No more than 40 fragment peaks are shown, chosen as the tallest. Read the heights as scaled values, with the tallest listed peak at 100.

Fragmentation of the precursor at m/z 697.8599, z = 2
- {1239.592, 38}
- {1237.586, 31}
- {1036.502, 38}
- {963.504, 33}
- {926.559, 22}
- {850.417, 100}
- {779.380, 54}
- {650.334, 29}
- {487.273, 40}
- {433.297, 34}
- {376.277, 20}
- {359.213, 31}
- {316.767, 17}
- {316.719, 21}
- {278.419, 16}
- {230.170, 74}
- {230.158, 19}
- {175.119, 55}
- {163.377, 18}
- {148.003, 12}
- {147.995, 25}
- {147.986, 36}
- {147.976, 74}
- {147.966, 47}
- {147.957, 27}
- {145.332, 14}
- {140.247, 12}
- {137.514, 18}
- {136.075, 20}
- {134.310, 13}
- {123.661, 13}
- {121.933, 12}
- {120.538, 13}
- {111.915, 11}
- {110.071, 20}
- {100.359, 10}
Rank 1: [TMT6plex]-EQYEALQER
Estimated confidence: 99%
Also possible: none in contention
Formula: C57[13C]4H96N15[15N]O21 | Mass error: +0.9 ppm | Backbone bonds with an ion: 7 of 8 | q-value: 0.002 | Protein: Actin cross-linking family 7 (MACF1, A0A8C0TGK1) | Order taken from the database: Q7-E8
Ions assigned:
imm Y: 136.075
y1: 175.119
intact tag: 230.170
b1: 359.213
b2: 487.273
b3: 650.334
b4: 779.380
b5: 850.417
b6: 963.504
y8: 1036.502

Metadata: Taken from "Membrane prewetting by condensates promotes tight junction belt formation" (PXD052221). Derived from Canis lupus familiaris. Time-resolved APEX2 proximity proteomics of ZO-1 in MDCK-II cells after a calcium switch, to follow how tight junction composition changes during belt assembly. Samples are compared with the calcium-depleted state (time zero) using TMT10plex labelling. Recorded for this sample: strain: MDCK-II. Digest: trypsin. Instrument: Orbitrap Fusion Lumos.